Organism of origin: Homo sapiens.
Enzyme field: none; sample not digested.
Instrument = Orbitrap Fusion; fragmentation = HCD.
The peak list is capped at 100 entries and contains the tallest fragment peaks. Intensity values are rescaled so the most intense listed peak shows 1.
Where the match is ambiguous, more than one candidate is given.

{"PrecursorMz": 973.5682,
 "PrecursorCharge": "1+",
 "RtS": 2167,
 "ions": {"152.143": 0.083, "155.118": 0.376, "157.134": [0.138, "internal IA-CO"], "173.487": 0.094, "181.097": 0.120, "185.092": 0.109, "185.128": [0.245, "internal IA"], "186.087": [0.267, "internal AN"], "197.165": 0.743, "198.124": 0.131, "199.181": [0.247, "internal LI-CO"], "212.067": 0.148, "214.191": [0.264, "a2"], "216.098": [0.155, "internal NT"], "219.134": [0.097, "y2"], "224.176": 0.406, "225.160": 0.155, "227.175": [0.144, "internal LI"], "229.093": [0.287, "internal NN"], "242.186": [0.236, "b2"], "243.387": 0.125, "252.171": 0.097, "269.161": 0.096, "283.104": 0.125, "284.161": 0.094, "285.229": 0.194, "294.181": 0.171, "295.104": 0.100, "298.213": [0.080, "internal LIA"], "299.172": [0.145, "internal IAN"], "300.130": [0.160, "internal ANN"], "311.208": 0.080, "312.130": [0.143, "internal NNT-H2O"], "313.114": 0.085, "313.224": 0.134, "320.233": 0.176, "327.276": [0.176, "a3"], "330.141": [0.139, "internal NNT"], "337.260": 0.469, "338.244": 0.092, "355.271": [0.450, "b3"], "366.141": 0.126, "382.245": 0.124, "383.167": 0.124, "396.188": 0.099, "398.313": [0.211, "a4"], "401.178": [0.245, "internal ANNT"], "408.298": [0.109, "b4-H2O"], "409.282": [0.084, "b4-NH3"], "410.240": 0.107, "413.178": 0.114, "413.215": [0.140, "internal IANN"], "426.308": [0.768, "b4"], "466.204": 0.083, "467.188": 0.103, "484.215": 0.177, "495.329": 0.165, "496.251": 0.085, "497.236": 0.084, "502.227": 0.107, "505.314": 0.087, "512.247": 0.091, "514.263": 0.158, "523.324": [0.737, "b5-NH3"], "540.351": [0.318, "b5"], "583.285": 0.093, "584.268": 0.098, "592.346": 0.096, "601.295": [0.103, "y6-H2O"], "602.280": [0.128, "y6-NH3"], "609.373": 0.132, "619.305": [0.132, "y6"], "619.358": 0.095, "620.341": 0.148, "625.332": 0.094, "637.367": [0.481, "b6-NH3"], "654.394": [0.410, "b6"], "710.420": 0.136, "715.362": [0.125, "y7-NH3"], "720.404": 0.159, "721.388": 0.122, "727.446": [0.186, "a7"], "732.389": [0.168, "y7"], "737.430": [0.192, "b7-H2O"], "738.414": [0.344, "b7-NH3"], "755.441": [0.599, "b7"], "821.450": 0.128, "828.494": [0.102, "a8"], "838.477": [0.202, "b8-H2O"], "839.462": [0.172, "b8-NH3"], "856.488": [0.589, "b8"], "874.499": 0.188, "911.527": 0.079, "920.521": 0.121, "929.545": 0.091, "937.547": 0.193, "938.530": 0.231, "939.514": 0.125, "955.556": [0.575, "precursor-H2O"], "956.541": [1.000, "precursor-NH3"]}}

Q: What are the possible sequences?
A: {"KLIANNTTV": 0.85, "LKLANNTTV": 0.15}
More than one sequence is compatible with the scan.